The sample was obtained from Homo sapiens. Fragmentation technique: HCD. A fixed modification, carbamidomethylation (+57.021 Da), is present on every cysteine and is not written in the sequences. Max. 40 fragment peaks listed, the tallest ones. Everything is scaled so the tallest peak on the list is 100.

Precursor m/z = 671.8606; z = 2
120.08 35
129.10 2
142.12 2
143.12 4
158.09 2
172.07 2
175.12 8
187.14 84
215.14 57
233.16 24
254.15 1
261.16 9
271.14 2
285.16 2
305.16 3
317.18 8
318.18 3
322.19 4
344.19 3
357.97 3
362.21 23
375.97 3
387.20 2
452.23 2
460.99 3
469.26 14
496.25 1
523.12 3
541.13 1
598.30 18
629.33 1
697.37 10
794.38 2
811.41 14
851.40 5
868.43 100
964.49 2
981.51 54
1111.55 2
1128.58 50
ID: TLFLGNVEFFR (99%)
Modified residues: none
Elemental formula: C65H95N15O16
Theoretical neutral mass: 1341.7081 Da
Share of listed intensity explained: 94%
Cleavages seen: 9 of 10
From protein: Protrudin (ZFYVE27, Q5T4F4)
Organism: Homo sapiens
Marked peaks:
120.08 35 imm F
129.10 2 none
142.12 2 none
143.12 4 none
158.09 2 y1-NH3
172.07 2 GN internal
175.12 8 y1
187.14 84 a2
215.14 57 b2
233.16 24 LF-CO internal
254.15 1 none
261.16 9 LF internal
271.14 2 GNV internal
285.16 2 LGN internal
305.16 3 y2-NH3
317.18 8 none
318.18 3 none
322.19 4 y2
344.19 3 b3-H2O
357.97 3 none
362.21 23 b3
375.97 3 none
387.20 2 none
452.23 2 y3-NH3
460.99 3 none
469.26 14 y3
496.25 1 none
523.12 3 none
541.13 1 none
598.30 18 y4
629.33 1 b6-NH3
697.37 10 y5
794.38 2 y6-NH3
811.41 14 y6
851.40 5 y7-NH3
868.43 100 y7
964.49 2 y8-NH3
981.51 54 y8
1111.55 2 y9-NH3
1128.58 50 y9